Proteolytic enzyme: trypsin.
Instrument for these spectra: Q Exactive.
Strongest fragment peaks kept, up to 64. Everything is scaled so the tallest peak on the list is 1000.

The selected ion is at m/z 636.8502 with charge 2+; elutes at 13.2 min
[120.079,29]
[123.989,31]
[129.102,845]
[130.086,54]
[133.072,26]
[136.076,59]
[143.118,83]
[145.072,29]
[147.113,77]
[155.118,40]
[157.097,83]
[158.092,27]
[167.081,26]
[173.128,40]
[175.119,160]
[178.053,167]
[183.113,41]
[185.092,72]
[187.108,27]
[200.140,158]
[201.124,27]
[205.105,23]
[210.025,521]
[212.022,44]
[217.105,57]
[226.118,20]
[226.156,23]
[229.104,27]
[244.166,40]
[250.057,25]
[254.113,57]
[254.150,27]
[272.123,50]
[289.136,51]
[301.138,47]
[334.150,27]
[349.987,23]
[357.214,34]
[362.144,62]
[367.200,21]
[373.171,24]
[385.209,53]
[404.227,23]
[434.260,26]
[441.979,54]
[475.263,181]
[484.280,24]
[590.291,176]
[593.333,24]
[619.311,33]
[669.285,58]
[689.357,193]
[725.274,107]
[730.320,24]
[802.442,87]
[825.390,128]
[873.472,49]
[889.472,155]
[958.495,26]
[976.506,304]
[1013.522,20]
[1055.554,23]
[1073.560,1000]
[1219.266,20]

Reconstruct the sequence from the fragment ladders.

Charge 2+ and m/z 636.8502 put the neutral mass of the precursor at 1271.686 Da.

From the C-terminus, the y series, with water plus one proton (19.018) as its origin:
y1 175.119: +156.101 = R
y3 404.227: +229.108 = a gap consistent with Q + T
y4 475.263: +71.036 = A
y5 590.291: +115.028 = D
y6 689.357: +99.066 = V
y7 802.442: +113.085 = L/I
y8 889.472: +87.030 = S
y9 976.506: +87.034 = S
y10 1073.560: +97.054 = P
Step from the last y ion to MH+: 199.13 = a gap consistent with A + K

These steps get as far as [199.13]PSSLVDA[229.108]R, leaving the gaps open. L is written for L/I.

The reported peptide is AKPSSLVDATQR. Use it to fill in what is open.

AK weighs 199.132, for the gap of 199.13.
TQ weighs 229.106, for the gap of 229.108.
The peptide's calculated mass is 1271.683 Da.

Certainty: 99%
Assigned peaks: 157.097 [int(PS-CO)], 158.092 [y1-NH3], 167.081 [int(PS-H2O)], 173.128 [int(SL-CO)], 175.119 [y1], 183.113 [b2-NH3], 185.092 [int(PS)], 200.140 [b2], 201.124 [int(SL)], 226.156 [int(KP)], 254.113 [int(PSS-H2O)], 272.123 [int(PSS)], 367.200 [b4-NH3], 385.209 [int(PSSL)], 404.227 [y3], 475.263 [y4], 484.280 [int(PSSLV)], 590.291 [y5], 689.357 [y6], 802.442 [y7], 889.472 [y8], 958.495 [y9-H2O], 976.506 [y9], 1055.554 [y10-H2O], 1073.560 [y10]